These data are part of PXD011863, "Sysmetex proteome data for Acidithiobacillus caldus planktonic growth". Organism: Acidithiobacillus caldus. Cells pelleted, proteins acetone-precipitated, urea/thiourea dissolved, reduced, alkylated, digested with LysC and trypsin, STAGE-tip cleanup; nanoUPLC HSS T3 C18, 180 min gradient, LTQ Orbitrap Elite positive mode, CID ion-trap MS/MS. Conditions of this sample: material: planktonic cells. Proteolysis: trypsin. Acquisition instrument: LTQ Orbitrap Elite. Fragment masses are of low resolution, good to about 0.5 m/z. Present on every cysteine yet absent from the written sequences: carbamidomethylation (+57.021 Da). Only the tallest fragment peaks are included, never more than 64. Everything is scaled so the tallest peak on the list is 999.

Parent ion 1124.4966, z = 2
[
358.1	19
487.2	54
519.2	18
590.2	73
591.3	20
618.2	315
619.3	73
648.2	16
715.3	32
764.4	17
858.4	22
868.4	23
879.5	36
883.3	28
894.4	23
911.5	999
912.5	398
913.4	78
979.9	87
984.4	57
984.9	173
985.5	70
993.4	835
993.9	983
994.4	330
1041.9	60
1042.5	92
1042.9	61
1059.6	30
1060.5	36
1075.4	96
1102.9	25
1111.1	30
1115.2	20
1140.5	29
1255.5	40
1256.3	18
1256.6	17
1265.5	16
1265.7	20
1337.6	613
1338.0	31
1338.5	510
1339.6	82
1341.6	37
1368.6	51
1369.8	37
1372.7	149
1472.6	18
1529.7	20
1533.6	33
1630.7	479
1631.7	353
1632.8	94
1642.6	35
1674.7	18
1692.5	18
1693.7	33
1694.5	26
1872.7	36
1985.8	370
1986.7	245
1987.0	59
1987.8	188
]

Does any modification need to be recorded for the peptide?
No modifications to list.

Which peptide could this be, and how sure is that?
SNREMPPVPQEDFDDDIPF
Reliability: very high
Also possible: none

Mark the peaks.
mz,ion
487.2,b4
590.2,a5
618.2,b5
619.3,b5 M+1
715.3,b6
868.4,y7
879.5,b15(2+)
883.3,a8
894.4,b8-NH3
911.5,b8
912.5,b8 M+1
993.9,b17(2+)
1041.9,b18(2+)
1265.7,b11
1337.6,y11
1533.6,y13
1630.7,y14
1631.7,y14 M+1
1642.6,b14
1872.7,b16
1985.8,b17
1986.7,b17 M+1